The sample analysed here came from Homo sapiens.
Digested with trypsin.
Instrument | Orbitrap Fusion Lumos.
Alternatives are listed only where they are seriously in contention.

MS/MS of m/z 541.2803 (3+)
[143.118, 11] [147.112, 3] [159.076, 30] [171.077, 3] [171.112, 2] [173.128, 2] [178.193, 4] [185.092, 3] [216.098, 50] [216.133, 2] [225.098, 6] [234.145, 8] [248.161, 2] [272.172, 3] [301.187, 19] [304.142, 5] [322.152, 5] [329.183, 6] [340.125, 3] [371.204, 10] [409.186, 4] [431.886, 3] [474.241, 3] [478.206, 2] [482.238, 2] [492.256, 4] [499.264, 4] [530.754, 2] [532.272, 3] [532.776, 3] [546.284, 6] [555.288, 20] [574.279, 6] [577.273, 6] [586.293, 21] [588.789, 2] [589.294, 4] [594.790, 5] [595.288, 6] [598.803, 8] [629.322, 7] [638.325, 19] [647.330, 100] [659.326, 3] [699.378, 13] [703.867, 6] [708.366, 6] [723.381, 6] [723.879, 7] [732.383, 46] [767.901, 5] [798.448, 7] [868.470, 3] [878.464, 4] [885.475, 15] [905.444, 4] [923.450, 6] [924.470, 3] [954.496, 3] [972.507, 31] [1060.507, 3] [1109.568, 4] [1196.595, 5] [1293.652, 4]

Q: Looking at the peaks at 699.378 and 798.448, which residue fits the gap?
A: The gap amounts to 99.070; the matching residue is valine (V) at residue mass 99.068.

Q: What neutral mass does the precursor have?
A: A neutral mass of 1620.819 Da follows from (m/z − 1.00728) × 3.

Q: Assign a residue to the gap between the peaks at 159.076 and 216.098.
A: The residue mass of glycine (G) is 57.021, which matches the gap of 57.022.

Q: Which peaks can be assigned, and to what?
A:
147.112: y1
234.145: y2
371.204: y3
499.264: y4
586.293: y5
699.378: y6
798.448: y7
885.475: y8
972.507: y9
1109.568: y10
555.288: y10++
1196.595: y11
598.803: y11++
1293.652: y12
647.330: y12++
703.867: y13++
732.383: y14++
767.901: y15++
159.076: b2
216.098: b3
329.183: b4
923.450: b10
216.133: y2-H2O
482.238: y4-NH3
954.496: y9-H2O
546.284: y10-H2O++
638.325: y12-H2O++
723.381: y14-H2O++
905.444: b10-H2O
301.187: a4
143.118: int GL-CO
171.112: int GL
185.092: int PS
225.098: int SH
304.142: int PSH-H2O
322.152: int PSH
723.879: y14-H2O++ isotope

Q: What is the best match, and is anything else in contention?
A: SAGLPSHSSVISQHSK
Probability correct: 99%

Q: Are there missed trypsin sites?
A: There are none.

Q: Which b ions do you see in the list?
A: b2, b3, b4 and b10.

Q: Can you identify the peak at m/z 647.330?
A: The m/z 647.330 peak is y12++, meaning the last 12 residues (PSHSSVISQHSK), charge 2+.